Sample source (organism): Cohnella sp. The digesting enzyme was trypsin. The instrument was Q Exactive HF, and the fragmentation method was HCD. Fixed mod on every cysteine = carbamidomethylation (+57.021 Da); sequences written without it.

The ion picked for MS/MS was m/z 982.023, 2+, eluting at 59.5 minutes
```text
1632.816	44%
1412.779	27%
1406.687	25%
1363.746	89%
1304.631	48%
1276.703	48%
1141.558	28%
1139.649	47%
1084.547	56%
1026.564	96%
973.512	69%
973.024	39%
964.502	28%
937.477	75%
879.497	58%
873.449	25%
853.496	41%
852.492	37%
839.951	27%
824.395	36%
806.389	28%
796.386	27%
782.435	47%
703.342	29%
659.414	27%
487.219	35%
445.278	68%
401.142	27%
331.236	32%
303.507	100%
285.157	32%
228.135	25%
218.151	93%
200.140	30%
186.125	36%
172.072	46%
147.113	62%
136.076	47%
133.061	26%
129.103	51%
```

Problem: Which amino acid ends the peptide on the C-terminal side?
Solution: It is lysine (K).

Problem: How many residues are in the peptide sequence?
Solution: Length: 18 residues.

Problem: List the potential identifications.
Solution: GNIDSISHLFGYTINIAK
Match confidence: 99%

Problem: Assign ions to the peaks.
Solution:
129.103	y1-18
136.076	Y immonium
147.113	y1
172.072	b2
200.140	y2-18
218.151	y2
228.135	NI internal
285.157	b3
331.236	y3
445.278	y4
487.219	b5
659.414	y6
703.342	b13(2+)
782.435	y14(2+)
806.389	b8-18
824.395	b8
839.951	y15(2+)
873.449	b16(2+)
879.497	y8
937.477	b9
973.024	prec-18(2+)
973.512	prec-17(2+)
1026.564	y9
1084.547	b10
1139.649	y10
1141.558	b11
1276.703	y11
1304.631	b12
1363.746	y12
1632.816	b15

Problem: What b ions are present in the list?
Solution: b2, b3, b5, b8, b9, b10, b11, b12, b13, b15 and b16.